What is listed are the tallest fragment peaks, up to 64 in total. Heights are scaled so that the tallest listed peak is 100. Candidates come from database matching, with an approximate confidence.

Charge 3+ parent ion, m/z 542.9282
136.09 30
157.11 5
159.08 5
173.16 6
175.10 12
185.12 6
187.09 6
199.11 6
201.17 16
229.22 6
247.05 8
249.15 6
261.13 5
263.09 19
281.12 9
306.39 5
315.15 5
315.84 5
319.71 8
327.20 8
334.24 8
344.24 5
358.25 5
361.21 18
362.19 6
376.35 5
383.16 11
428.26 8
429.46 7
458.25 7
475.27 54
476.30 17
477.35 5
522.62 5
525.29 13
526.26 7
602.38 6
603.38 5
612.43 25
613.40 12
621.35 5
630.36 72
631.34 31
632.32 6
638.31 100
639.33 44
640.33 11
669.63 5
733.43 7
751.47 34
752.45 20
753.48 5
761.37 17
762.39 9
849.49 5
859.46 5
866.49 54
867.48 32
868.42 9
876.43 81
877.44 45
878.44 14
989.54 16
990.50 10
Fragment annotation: 136.09: Imm-Y, 157.11: y1-H2O+, 159.08: Imm-W, 175.10: y1+, 315.84: b6++, 319.71: y4++, 327.20: b3+, 344.24: y2-NH3+, 361.21: y2+, 362.19: y2+ 13C, 376.35: y5++, 428.26: b4+, 458.25: y3-NH3+, 475.27: y3+, 476.30: y3+ 13C, 525.29: b5-H2O+, 612.43: b6-H2O+, 613.40: b6-H2O+ 13C, 621.35: y4-NH3+, 630.36: b6+, 631.34: b6+ 13C, 638.31: y4+, 639.33: y4+ 13C, 751.47: y5+, 752.45: y5+ 13C, 761.37: b7+, 762.39: b7+ 13C, 866.49: y6+, 867.48: y6+ 13C, 876.43: b8+, 877.44: b8+ 13C, 989.54: b9+, 990.50: b9+ 13C
Peptide: RGLTDSMDLYNWR (99%)
Formula: C70H107N21O22S
Precursor mass error: +0.5 ppm
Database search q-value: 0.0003
Protein match: Phage tail region protein (Ccel_1502, B8I228)
Organism: Ruminiclostridium cellulolyticum
Stretches of unproven order: R1-L3, D5-S6

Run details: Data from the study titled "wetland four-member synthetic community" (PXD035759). Conditions of this sample: organism: Ruminiclostridium cellulolyticum + Desulfovibrio vulgaris + Methanospirillum hungatei + Methanosaeta concilii; strain: H10 + Hildenborough + JF-1 + GP6; material: cells (quad-culture cell pellet); medium: modified VM medium with 10 g/L cellulose. Digestion of the proteins employed trypsin. Acquisition details: instrument LTQ Orbitrap Elite, fragmentation HCD. Expect fragment mass errors of up to 0.5 m/z.